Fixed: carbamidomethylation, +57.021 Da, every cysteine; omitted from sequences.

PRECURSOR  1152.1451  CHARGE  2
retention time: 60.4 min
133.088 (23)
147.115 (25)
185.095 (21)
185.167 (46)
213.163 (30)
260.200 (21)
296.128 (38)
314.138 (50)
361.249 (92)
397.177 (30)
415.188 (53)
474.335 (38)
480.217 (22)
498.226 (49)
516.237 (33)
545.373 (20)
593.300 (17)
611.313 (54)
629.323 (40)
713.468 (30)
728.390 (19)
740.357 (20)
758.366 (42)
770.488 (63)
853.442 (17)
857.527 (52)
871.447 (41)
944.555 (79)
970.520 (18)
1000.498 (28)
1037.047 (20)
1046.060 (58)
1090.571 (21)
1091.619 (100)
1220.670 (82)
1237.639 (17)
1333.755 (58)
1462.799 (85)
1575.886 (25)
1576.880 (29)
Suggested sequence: IVPSETTIELEFSSGPAAITLK (confidence 0.99)
Elemental formula: C104H171N23O35 | Theoretical neutral mass: 2302.2308 Da | Mass error: +19.5 ppm | Share of listed intensity explained: 76% | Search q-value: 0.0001 | Observed mass: 2302.276 Da | Order not shown by the fragments: I1-V2, P3-T7, P16-A17
Identified fragments: 147.115 (y1+); 185.095 (PS internal); 185.167 (a2+); 213.163 (b2+); 260.200 (y2+); 296.128 (PSE-H2O internal); 314.138 (PSE internal); 361.249 (y3+); 415.188 (PSET internal); 474.335 (y4+); 516.237 (PSETT internal); 545.373 (y5+); 629.323 (PSETTI internal); 713.468 (y7+); 728.390 (b7+); 770.488 (y8+); 857.527 (y9+); 944.555 (y10+); 970.520 (b9+); 1037.047 (y20-H2O++); 1046.060 (y20++); 1091.619 (y11+); 1220.670 (y12+); 1333.755 (y13+); 1462.799 (y14+); 1575.886 (y15+); 1576.880 (y15+ isotope)

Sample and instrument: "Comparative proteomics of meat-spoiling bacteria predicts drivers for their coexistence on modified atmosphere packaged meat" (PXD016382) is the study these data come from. Conditions of this sample: material: bacterial cells; medium: meat simulation medium; time: exponential growth phase. The enzyme used for digestion was trypsin. Data were collected with HCD fragmentation on Q Exactive HF-X.